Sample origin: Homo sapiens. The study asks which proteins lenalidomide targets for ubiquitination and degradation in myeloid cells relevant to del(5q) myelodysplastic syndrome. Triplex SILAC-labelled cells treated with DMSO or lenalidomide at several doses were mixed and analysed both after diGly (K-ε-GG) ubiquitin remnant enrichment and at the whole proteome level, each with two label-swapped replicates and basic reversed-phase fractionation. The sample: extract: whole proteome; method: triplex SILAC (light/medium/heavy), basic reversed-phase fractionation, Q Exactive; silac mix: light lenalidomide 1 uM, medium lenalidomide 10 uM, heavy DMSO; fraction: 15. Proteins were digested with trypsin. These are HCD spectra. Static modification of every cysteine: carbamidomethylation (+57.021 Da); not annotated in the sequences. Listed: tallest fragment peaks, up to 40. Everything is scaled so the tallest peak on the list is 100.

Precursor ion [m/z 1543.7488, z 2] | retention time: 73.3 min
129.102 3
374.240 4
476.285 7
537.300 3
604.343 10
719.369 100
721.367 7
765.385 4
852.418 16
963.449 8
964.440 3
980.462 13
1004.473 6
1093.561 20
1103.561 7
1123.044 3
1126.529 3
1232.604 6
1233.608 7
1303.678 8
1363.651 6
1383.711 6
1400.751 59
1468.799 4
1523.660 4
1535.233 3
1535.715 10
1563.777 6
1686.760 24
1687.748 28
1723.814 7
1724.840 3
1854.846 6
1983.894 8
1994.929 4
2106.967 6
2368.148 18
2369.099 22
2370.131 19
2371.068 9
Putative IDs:
1) KYLAGADPSTVEMCYPPIIQSGGNYNLK, 99%
Mods: only the fixed ones
Calculated monoisotopic mass: 3085.4889 Da
Precursor mass error: -1.9 ppm
Intensity explained: 71%
Bonds covered: 15 of 27
Protein match: FACT complex subunit SPT16 (SUPT16H, Q9Y5B9)
Residues: 229-256
Stretches of unproven order: K1-A4, G5-A6, P8-V11, P17-I18, G22-N24, N26-K28
Fragment annotation: 129.102: y1-18, 374.240: y3, 476.285: b4, 537.300: y4, 604.343: b6, 719.369: b7, 765.385: y7, 852.418: y8, 963.449: y9-17, 980.462: y9, 1093.561: y10, 1103.561: b11, 1232.604: b12, 1233.608: b12 M+1, 1303.678: y12, 1363.651: b13, 1383.711: y13-17, 1400.751: y13, 1523.660: b14, 1535.233: precursor-17^2, 1686.760: b15, 1723.814: y15, 1983.894: y17, 2368.148: y21